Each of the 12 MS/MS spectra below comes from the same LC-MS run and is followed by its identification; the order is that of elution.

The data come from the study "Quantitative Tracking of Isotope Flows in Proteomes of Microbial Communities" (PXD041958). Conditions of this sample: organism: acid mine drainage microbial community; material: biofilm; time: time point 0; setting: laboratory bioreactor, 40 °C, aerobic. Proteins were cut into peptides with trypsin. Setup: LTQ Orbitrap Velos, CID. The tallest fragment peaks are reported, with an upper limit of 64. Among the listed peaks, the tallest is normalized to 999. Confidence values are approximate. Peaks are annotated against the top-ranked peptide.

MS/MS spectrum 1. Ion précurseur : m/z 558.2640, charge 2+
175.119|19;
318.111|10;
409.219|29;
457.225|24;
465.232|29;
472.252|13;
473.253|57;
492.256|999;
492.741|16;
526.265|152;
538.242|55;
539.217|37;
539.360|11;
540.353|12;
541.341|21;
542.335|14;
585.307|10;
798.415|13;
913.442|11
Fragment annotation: y(4) at 585.307, y(6) at 798.415, y(7) at 913.442, y(7)++ at 457.225, y(8)++ at 492.741, b(3) at 318.111, parent-CH4SO++ at 526.265
Rank 1: MADNVM[Oxidation]KYK [high, 90%]
Mass error: -1.5 ppm

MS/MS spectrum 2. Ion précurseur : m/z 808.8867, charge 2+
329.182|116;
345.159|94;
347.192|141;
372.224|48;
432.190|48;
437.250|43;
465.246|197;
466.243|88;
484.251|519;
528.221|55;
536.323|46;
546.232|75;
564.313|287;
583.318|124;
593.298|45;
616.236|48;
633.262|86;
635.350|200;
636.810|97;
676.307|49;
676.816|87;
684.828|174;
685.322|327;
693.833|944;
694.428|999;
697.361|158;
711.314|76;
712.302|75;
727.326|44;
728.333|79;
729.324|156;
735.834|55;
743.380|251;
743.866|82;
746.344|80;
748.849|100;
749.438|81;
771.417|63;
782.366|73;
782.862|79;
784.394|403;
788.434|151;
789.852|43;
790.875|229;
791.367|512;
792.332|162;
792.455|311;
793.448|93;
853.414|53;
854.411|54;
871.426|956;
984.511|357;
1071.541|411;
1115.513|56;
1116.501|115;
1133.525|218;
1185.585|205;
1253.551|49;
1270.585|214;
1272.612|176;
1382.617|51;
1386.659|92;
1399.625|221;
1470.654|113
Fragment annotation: y(3) at 347.192, y(4) at 484.251, y(5) at 583.318, y(6) at 697.361, y(7) at 784.394, y(8) at 871.426, y(9) at 984.511, y(10) at 1071.541, y(11) at 1185.585, y(11)++ at 593.298, y(12) at 1272.612, y(12)++ at 636.810, y(13) at 1386.659, y(13)++ at 693.833, b(3) at 345.159, b(4) at 432.190, b(5) at 546.232, b(6) at 633.262, b(7) at 746.344, b(11) at 1133.525, b(12) at 1270.585, b(13) at 1399.625, b(14) at 1470.654, b(14)++ at 735.834, y(3)-H2O at 329.182, y(4)-H2O at 466.243, y(8)-H2O at 853.414, y(13)-H2O++ at 684.828, y(13)-NH3++ at 685.322, b(5)-H2O at 528.221, b(6)-NH3 at 616.236, b(7)-H2O at 728.333, b(7)-NH3 at 729.324, b(11)-H2O at 1115.513, b(11)-NH3 at 1116.501, b(12)-NH3 at 1253.551, b(14)-NH3++ at 727.326, y(8)-H2O isotope at 854.411
Rank 1: MVNSNSLSSNVHEAK [very high, 99%]
Mass error: -2.2 ppm

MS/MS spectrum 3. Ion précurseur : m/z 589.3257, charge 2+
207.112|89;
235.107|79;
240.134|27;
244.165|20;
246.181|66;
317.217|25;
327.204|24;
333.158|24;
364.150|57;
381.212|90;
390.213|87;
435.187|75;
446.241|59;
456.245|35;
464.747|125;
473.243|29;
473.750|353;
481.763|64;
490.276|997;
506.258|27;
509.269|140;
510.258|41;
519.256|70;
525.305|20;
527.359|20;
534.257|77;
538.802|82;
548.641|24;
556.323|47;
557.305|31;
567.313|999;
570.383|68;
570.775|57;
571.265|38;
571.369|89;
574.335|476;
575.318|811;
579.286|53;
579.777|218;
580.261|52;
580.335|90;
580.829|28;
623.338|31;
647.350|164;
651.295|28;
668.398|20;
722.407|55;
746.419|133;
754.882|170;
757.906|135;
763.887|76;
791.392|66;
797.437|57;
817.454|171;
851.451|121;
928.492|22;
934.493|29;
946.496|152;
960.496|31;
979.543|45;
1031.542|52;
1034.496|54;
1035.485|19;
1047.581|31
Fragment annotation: y(3) at 381.212, y(4) at 510.258, y(5) at 623.338, y(6) at 722.407, y(7) at 851.451, y(8) at 979.543, y(8)++ at 490.276, y(9)++ at 538.802, b(3) at 327.204, b(4) at 456.245, b(6) at 668.398, b(7) at 797.437, b(8) at 960.496, b(9) at 1031.542, y(8)-NH3++ at 481.763, b(7)-H2O++ at 390.213, internal EYA at 364.150
Rank 1: TPKEVIEYAK [very high, 99%]
Mass error: -1.9 ppm

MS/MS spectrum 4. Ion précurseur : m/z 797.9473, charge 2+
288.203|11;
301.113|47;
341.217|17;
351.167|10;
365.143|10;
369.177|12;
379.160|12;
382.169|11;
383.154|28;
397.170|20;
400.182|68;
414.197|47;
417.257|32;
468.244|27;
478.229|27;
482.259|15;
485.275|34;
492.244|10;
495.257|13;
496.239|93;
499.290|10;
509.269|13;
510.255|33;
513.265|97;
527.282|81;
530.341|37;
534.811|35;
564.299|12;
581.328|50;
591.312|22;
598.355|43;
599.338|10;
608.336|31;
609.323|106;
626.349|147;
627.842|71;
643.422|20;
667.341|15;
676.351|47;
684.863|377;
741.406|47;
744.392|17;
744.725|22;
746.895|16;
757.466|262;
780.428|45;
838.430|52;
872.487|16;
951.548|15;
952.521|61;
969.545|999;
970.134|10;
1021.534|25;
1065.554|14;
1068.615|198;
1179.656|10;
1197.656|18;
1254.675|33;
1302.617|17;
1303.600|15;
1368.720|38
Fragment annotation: y(3) at 417.257, y(4) at 530.341, y(5) at 643.422, y(6) at 757.466, y(7) at 872.487, y(8) at 969.545, y(8)++ at 485.275, y(9) at 1068.615, y(9)++ at 534.811, y(10) at 1197.656, y(11) at 1254.675, y(11)++ at 627.842, y(12) at 1368.720, y(12)++ at 684.863, y(13)++ at 741.406, b(3) at 341.217, b(5) at 527.282, b(6) at 626.349, b(8) at 838.430, b(10) at 1065.554, y(8)-NH3 at 952.521, y(12)-NH3++ at 676.351, b(5)-H2O at 509.269, b(5)-NH3 at 510.255, b(6)-H2O at 608.336, b(6)-NH3 at 609.323, a(5) at 499.290, a(6) at 598.355, internal NGE at 301.113, internal NGEV at 400.182, internal INGE at 414.197, internal PDNLLN at 667.341
Rank 1: IINGEVPDNLLNKR [very high, 99%]
Mass error: -2.4 ppm

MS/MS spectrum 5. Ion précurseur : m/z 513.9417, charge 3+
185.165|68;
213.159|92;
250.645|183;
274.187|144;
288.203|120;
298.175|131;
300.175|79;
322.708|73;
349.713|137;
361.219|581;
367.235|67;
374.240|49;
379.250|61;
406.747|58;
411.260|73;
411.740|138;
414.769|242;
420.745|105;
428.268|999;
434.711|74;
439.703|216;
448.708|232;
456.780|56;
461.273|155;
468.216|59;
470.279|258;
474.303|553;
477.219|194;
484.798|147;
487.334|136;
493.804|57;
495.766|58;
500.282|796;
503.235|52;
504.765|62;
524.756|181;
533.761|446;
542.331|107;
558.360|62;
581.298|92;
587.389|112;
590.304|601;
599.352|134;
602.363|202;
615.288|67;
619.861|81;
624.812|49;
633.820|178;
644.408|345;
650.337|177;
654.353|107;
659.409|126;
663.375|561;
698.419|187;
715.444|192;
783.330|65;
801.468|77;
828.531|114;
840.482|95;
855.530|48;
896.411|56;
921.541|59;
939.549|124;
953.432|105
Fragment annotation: y(2) at 274.187, y(3) at 361.219, y(4) at 474.303, y(5) at 587.389, y(6) at 644.408, y(6)++ at 322.708, y(7)++ at 379.250, b(7) at 783.330, b(8) at 896.411, b(8)++ at 448.708, b(9) at 953.432, b(9)++ at 477.219, b(10)++ at 533.761, b(11)++ at 590.304, b(12)++ at 633.820, y(9)-NH3++ at 456.780, b(8)-H2O++ at 439.703, b(9)-H2O++ at 468.216, b(10)-H2O++ at 524.756, b(11)-H2O++ at 581.298, b(12)-H2O++ at 624.812
Rank 1: NETHEATIGILSVR [high, 90%]
Mass error: -1.3 ppm

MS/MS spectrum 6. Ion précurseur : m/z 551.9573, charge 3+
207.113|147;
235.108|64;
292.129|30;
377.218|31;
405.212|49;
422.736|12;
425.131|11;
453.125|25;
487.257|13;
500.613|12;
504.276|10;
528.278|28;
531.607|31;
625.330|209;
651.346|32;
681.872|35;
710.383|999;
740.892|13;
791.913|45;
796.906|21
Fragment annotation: y(7)++ at 422.736, y(8)++ at 487.257, y(10)++ at 625.330, y(11)++ at 681.872, y(12)++ at 710.383, y(13)++ at 791.913, y(13)+++ at 528.278, b(2) at 235.108, b(3) at 292.129, b(4) at 405.212, a(2) at 207.113, a(4) at 377.218
Rank 1: AYGLYIEEANINKR [high, 90%]
Mass error: -1.3 ppm

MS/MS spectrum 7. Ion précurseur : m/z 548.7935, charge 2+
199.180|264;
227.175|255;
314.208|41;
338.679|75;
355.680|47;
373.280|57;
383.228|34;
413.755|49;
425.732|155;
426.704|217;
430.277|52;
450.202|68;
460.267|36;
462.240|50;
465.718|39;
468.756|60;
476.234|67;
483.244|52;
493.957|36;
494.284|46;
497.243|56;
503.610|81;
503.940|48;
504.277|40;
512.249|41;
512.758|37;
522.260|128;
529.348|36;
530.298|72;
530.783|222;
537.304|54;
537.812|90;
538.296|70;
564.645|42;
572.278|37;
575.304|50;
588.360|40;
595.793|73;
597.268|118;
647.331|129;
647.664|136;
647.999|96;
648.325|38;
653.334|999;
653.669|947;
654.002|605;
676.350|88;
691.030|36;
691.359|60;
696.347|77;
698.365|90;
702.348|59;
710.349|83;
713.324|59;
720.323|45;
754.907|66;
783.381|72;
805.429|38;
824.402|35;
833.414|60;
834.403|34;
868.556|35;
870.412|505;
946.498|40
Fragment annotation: y(6) at 696.347, y(7) at 783.381, y(8) at 870.412, b(2) at 227.175, b(3) at 314.208, y(8)-H2O++ at 426.704, y(9)-H2O++ at 483.244, b(4)-H2O at 383.228, b(5)-H2O at 530.298, b(8)-H2O at 833.414, a(2) at 199.180
Rank 1: LLSSFCTVAR [high, 90%]
Mass error: -2.0 ppm

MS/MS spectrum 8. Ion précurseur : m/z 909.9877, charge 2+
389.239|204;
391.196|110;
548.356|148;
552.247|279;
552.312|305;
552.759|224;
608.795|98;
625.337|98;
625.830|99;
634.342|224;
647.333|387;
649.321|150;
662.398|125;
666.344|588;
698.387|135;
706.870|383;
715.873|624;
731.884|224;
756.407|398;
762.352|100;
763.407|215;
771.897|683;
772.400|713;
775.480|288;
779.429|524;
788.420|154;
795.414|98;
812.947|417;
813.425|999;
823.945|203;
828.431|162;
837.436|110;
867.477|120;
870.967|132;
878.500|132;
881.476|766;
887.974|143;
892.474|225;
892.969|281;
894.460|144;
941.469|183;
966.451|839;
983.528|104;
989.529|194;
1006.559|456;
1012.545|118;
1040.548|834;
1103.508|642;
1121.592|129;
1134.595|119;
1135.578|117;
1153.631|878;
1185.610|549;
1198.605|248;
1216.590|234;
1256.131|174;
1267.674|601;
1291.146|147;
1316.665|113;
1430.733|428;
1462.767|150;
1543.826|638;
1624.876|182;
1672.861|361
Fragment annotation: y(3) at 389.239, y(5) at 666.344, y(6) at 779.429, y(7) at 878.500, y(8) at 1006.559, y(9) at 1121.592, y(13) at 1462.767, y(13)++ at 731.884, y(14)++ at 788.420, y(15)++ at 823.945, b(8) at 698.387, b(9) at 813.425, b(10) at 941.469, b(11) at 1040.548, b(12) at 1153.631, b(13) at 1267.674, b(13)++ at 634.342, b(14) at 1430.733, b(14)++ at 715.873, b(15) at 1543.826, b(16) at 1672.861, y(5)-NH3 at 649.321, y(8)-NH3 at 989.529, b(9)-H2O at 795.414, b(13)-H2O++ at 625.337, b(13)-NH3++ at 625.830, b(14)-H2O++ at 706.870, b(15)-H2O++ at 763.407, b(16)-NH3++ at 828.431, internal LNY at 391.196
Rank 1: ATAIGAGRDQVLNYLEK [very high, 99%]
Mass error: -1.5 ppm

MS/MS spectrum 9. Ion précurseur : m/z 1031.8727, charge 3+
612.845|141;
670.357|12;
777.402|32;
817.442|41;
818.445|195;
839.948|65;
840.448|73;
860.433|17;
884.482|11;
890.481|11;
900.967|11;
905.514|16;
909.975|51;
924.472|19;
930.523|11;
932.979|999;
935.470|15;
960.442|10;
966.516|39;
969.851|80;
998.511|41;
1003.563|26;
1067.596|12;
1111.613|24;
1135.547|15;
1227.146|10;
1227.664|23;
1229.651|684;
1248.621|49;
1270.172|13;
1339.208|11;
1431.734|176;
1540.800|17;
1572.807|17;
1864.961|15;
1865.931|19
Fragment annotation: y(8) at 890.481, y(9) at 1003.563, y(11) at 1229.651, y(14) at 1540.800, y(16)++ at 905.514, y(19)++ at 1067.596, y(21)++ at 1227.146, y(25)+++ at 969.851, b(8) at 960.442, b(13)++ at 777.402, b(16) at 1864.961, b(16)++ at 932.979, b(25)++ at 1431.734, y(15)-H2O++ at 839.948, y(15)-NH3++ at 840.448, b(16)-NH3++ at 924.472
Rank 1: GELPEDYRPNLLRPVDPEIGLYPLDGR [high, 90%]
Mass error: +1.0 ppm

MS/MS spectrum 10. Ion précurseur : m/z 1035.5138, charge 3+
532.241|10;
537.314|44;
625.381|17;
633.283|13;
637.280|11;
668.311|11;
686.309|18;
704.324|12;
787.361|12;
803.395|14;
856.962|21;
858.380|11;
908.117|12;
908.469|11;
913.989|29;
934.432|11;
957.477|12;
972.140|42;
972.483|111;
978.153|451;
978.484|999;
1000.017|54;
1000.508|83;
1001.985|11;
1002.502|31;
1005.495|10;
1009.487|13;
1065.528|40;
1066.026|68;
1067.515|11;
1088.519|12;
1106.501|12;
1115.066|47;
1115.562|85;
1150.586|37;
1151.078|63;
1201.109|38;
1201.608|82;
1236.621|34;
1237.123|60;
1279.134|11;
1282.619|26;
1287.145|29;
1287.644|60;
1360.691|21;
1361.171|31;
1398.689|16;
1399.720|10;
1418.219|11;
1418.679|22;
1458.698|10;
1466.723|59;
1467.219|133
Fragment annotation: y(11)++ at 625.381, y(15)++ at 856.962, y(16)++ at 913.989, y(18)++ at 1000.017, y(19)++ at 1065.528, y(20)++ at 1115.066, y(21)++ at 1150.586, y(22)++ at 1201.109, y(23)++ at 1236.621, y(24)++ at 1287.145, y(25)++ at 1360.691, y(26)++ at 1418.219, y(27)++ at 1466.723, y(27)+++ at 978.153, b(5) at 532.241, b(6) at 633.283, b(7) at 704.324, b(11) at 1106.501, b(7)-H2O at 686.309, b(8)-H2O at 787.361, b(10)-H2O at 957.477, b(11)-H2O at 1088.519, y(27)+++ isotope at 978.484, y(19)++ isotope at 1066.026, y(20)++ isotope at 1115.562, y(21)++ isotope at 1151.078, y(22)++ isotope at 1201.608, y(23)++ isotope at 1237.123, y(24)++ isotope at 1287.644, y(27)++ isotope at 1467.219
Rank 1: TAPDFTATAVMGDNSFNDKFTLSEVLKGK [high, 90%]
Mass error: +0.8 ppm

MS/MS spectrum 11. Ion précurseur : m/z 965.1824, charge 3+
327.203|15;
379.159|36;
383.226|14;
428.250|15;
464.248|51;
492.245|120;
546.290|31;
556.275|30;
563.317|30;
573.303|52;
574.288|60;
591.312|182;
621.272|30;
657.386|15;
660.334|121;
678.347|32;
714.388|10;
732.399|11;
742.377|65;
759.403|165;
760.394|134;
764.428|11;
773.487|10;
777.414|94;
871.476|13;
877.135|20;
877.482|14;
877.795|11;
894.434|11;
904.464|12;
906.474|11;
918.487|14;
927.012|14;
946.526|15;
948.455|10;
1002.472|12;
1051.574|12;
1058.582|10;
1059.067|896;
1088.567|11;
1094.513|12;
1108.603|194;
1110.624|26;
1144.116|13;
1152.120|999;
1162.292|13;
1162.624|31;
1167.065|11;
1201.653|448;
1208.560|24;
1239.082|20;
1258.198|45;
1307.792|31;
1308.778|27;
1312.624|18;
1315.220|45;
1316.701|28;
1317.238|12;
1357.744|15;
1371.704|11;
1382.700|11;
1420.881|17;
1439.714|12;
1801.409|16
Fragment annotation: y(6) at 657.386, y(16)++ at 918.487, y(19)++ at 1059.067, y(20)++ at 1108.603, y(21)++ at 1152.120, y(22)++ at 1201.653, y(23)++ at 1258.198, y(24)++ at 1315.220, b(3) at 379.159, b(4) at 492.245, b(5) at 591.312, b(6) at 678.347, b(7) at 777.414, b(10) at 1058.582, b(5)-H2O at 573.303, b(5)-NH3 at 574.288, b(6)-H2O at 660.334, b(7)-H2O at 759.403, b(7)-NH3 at 760.394, a(4) at 464.248, a(5) at 563.317, internal NLV at 327.203, internal VSVP at 383.226, internal TNLV at 428.250
Rank 1: YTNLVSVPIAFDDAQVIYNIPGLDKK [high, 90%]
Mass error: -0.7 ppm

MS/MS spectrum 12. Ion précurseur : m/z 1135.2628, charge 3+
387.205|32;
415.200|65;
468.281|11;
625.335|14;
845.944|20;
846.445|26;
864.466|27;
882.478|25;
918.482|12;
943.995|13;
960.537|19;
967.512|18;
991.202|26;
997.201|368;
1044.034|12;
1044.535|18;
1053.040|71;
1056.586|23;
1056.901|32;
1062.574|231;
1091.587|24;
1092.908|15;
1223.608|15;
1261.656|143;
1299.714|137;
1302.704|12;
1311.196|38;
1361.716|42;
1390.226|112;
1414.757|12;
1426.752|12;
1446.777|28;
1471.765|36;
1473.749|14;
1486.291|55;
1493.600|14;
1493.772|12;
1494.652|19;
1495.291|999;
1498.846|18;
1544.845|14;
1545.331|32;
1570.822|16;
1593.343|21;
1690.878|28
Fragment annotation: y(8) at 960.537, y(11) at 1299.714, y(12) at 1414.757, y(13) at 1471.765, y(14) at 1570.822, y(16)++ at 918.482, y(22)++ at 1261.656, y(23)++ at 1311.196, y(24)++ at 1361.716, y(25)++ at 1390.226, y(26)++ at 1446.777, y(27)++ at 1495.291, y(28)++ at 1544.845, y(29)++ at 1593.343, y(29)+++ at 1062.574, y(30)+++ at 1091.587, b(4) at 415.200, b(6) at 625.335, b(9) at 882.478, b(20)++ at 1053.040, y(23)-NH3++ at 1302.704, y(27)-H2O++ at 1486.291, b(9)-H2O at 864.466, b(20)-H2O++ at 1044.034, b(20)-NH3++ at 1044.535, a(4) at 387.205, internal PLGTV at 468.281
Rank 1: MSPVPLGTVPIYEAIHQVGDPLELTTEDLLR [high, 90%]
Mass error: -2.3 ppm